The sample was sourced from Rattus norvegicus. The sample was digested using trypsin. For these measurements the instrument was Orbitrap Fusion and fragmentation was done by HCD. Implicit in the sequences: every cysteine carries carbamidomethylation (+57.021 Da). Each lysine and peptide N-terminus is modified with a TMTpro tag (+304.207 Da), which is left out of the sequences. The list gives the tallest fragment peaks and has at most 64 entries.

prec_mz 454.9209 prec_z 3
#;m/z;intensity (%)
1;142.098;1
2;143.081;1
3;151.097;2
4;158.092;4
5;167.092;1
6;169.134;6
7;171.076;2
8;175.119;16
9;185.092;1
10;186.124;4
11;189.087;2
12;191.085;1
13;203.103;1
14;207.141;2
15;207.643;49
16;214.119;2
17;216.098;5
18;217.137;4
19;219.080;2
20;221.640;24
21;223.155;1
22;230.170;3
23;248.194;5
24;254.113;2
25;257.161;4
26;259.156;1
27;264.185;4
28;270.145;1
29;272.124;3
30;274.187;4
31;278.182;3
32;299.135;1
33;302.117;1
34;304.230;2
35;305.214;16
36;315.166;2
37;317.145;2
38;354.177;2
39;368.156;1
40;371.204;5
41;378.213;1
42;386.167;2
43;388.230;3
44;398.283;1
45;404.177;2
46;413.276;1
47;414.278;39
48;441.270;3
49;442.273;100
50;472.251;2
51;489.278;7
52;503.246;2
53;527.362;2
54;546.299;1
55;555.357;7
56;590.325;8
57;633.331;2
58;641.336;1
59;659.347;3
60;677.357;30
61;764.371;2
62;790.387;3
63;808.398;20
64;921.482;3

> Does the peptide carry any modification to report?
None.

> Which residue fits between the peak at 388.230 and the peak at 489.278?
Gap: 101.048 | Match: threonine (T) | Residue mass: 101.048

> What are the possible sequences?
#1 HIMSTTNVR 99%

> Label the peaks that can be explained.
442.273 = b1, 414.278 = a1, 677.357 = y6, 221.640 = b1^2, 808.398 = y7, 175.119 = y1, 305.214 = cleaved tag, 590.325 = y5, 489.278 = y4, 555.357 = b2, 371.204 = y3-NH3, 216.098 = int(TN), 257.161 = y2-NH3, 186.124 = int(NV-CO), 274.187 = y2, 158.092 = y1-NH3, 388.230 = y3, 921.482 = y8, 278.182 = b2^2, 790.387 = y7-H2O, 659.347 = y6-H2O, 404.177 = int(STTN), 527.362 = a2, 189.087 = int(ST), 214.119 = int(NV), 472.251 = y4-NH3, 315.166 = int(TNV), 171.076 = int(ST-H2O), 317.145 = int(TTN), 219.080 = int(MS), 191.085 = int(MS-CO), 378.213 = b4-H2O^2, 185.092 = int(TT-H2O), 203.103 = int(TT), 299.135 = int(TTN-H2O)